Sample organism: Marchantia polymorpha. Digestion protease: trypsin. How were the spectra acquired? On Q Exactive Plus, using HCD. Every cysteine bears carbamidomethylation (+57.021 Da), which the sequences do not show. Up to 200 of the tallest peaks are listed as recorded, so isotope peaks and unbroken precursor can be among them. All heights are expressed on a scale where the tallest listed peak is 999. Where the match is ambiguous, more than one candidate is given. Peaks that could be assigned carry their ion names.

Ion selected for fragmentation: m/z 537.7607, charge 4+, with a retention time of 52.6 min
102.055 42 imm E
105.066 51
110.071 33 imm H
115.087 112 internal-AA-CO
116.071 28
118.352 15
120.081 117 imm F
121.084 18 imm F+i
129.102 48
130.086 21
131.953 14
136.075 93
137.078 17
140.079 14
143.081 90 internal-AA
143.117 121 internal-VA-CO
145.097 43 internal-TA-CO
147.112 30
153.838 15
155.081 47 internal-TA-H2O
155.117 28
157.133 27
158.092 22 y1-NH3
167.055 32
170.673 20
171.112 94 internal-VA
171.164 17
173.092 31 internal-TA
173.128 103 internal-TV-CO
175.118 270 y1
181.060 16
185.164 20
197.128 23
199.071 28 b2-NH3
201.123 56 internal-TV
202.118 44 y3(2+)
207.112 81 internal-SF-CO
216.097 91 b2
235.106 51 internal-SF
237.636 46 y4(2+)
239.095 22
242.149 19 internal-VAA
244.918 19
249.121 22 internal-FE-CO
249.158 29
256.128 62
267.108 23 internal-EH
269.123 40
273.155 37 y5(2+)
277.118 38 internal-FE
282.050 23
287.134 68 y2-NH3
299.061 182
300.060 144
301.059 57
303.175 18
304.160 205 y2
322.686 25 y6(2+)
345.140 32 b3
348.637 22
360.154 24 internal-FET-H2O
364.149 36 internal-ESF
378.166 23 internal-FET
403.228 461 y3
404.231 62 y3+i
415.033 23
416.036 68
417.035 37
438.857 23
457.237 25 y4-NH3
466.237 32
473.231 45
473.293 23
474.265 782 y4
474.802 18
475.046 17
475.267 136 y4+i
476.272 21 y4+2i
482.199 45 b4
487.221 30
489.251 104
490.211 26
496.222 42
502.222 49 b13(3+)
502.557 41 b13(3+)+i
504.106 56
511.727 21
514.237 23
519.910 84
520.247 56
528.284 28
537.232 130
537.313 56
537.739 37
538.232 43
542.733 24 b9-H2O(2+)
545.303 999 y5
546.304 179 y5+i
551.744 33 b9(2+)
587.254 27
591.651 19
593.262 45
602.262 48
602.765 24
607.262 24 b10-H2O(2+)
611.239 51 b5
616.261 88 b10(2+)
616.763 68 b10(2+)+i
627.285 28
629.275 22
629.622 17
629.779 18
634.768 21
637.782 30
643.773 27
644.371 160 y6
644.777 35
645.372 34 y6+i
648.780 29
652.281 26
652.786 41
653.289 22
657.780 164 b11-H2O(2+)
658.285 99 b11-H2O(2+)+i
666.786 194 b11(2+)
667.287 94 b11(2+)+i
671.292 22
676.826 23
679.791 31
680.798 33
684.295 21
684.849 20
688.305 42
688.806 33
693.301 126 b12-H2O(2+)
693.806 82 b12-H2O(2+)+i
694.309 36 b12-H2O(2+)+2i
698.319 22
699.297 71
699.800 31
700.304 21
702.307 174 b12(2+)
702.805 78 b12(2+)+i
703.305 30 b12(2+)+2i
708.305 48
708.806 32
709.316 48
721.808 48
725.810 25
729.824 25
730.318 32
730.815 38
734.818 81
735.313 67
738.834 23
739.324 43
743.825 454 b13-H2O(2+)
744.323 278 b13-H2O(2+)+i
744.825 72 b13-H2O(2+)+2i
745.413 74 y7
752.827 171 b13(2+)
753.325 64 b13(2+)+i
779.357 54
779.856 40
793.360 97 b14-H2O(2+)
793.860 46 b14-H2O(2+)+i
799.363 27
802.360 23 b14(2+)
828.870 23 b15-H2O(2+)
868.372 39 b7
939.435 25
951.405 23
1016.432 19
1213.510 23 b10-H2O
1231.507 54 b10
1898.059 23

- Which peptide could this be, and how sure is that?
  SQEHEKESFETATVAAVER, firm, 99%

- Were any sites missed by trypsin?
  Count: 1. Location: after K6.

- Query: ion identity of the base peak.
  The peak at m/z 545.303 belongs to y5, i.e. the last 5 residues (AAVER), charge 1+.